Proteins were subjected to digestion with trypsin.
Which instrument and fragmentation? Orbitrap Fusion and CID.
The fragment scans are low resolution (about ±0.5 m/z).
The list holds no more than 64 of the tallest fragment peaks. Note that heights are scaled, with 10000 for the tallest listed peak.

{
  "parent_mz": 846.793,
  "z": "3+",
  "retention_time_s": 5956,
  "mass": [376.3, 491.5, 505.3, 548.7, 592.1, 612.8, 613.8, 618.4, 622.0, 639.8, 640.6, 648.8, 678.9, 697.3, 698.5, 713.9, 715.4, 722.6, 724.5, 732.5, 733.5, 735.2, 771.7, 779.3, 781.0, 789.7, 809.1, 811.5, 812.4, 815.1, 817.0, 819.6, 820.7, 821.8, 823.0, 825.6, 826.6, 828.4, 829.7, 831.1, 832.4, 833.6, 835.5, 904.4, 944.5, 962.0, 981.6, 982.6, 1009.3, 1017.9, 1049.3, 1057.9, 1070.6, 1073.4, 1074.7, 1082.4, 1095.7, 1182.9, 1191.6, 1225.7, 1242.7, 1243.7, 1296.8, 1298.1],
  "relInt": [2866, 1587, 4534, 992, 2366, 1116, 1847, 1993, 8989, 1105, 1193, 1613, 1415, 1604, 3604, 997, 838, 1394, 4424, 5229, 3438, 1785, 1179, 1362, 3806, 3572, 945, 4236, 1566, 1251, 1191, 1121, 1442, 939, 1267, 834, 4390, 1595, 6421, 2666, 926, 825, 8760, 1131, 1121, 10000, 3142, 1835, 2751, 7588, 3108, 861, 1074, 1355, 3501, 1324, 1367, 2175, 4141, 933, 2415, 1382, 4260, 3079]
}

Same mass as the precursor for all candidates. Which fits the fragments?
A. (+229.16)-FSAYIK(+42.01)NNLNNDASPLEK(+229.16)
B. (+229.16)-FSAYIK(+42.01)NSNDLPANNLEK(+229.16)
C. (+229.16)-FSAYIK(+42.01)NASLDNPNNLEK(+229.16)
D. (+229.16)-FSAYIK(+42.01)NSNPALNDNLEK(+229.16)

(+229.16)-FSAYIK(+42.01)NSNPALNDNLEK(+229.16), choice D.

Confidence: 99%
Annotated peaks: y1 at 376.3, y2 at 505.3, y3 at 618.4, y4 at 732.5, y7 at 1074.7, y9 at 1242.7, y9(2+) at 622.0, y10(2+) at 678.9, y11(2+) at 722.6, y12(2+) at 779.3, b4 at 698.5, b5 at 811.5, b6 at 981.6, b6(2+) at 491.5, b7 at 1095.7, b8(2+) at 592.1, b9 at 1296.8, b9(2+) at 648.8, b10(2+) at 697.3, b12(2+) at 789.7, b16(2+) at 1017.9, b17(2+) at 1082.4, y9-17 at 1225.7, b5 M+1 at 812.4, b6 M+1 at 982.6, y9 M+1 at 1243.7